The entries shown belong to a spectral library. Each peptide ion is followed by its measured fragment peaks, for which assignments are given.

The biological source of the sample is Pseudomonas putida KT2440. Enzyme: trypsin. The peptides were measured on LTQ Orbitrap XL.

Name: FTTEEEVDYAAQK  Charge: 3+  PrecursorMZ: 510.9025
pico 120.081 intens. 431 [immonium F]
pico 129.102 intens. 85 [y1-H2O]
pico 130.086 intens. 167 [y1-NH3]
pico 136.075 intens. 711 [immonium Y]
pico 147.112 intens. 87 [y1]
pico 203.101 intens. 129 [TT internal]
pico 231.093 intens. 87
pico 248.634 intens. 94
pico 251.103 intens. 236 [DY-CO internal]
pico 257.160 intens. 80 [y2-H2O]
pico 258.144 intens. 200 [y2-NH3]
pico 259.090 intens. 92 [EE internal]
pico 275.171 intens. 94 [y2]
pico 279.097 intens. 84 [DY internal]
pico 332.161 intens. 41 [b3-H2O]
pico 346.206 intens. 425 [y3]
pico 350.133 intens. 109 [DYA internal]
pico 360.138 intens. 44 [TEE internal]
pico 417.245 intens. 568 [y4]
pico 461.198 intens. 78 [b4-H2O]
pico 496.261 intens. 597
pico 572.223 intens. 36
pico 580.310 intens. 436 [y5]
pico 590.242 intens. 76 [b5-H2O]
pico 608.252 intens. 41 [b5]
pico 682.359 intens. 81
pico 683.367 intens. 148
pico 695.333 intens. 999 [y6]
pico 719.287 intens. 77 [b6-H2O]
pico 737.292 intens. 87 [b6]
pico 794.401 intens. 77 [y7]
Assignment confidence: 99%

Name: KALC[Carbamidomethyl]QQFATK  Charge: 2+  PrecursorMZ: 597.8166
pico 84.081 intens. 720 [immonium K-NH3]
pico 86.097 intens. 42 [immonium L/I]
pico 101.107 intens. 72 [a1]
pico 110.071 intens. 20
pico 120.080 intens. 45 [immonium F]
pico 129.102 intens. 999 [y1-H2O]
pico 130.086 intens. 93 [y1-NH3]
pico 147.112 intens. 244 [y1]
pico 175.118 intens. 91
pico 200.138 intens. 66 [b2]
pico 248.160 intens. 200 [y2]
pico 319.197 intens. 45 [y3]
pico 371.202 intens. 72
pico 569.300 intens. 20
pico 588.816 intens. 48 [precursor-H2O++]
pico 589.303 intens. 147 [precursor-NH3++]
pico 882.399 intens. 133 [y7]
pico 947.481 intens. 50 [b8]
pico 995.489 intens. 155 [y8]
pico 1066.535 intens. 181 [y9]
pico 1067.521 intens. 48
Assignment confidence: 99%

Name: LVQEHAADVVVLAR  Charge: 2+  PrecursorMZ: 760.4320
pico 110.072 intens. 148 [immonium H]
pico 175.117 intens. 128 [y1]
pico 185.164 intens. 250 [a2]
pico 209.138 intens. 59
pico 213.159 intens. 121 [b2]
pico 258.108 intens. 115 [QE internal]
pico 341.217 intens. 234 [b3]
pico 525.806 intens. 615 [y10++]
pico 579.321 intens. 130 [a5]
pico 607.317 intens. 152 [b5]
pico 645.348 intens. 391 [y12-H2O++]
pico 645.849 intens. 662 [y12-NH3++]
pico 654.353 intens. 425 [y12++]
pico 656.444 intens. 245 [y6]
pico 678.357 intens. 217 [b6]
pico 703.886 intens. 123 [y13++]
pico 771.467 intens. 206 [y7]
pico 842.510 intens. 728 [y8]
pico 913.545 intens. 999 [y9]
pico 1050.602 intens. 677 [y10]
pico 1179.640 intens. 347 [y11]
Assignment confidence: 99%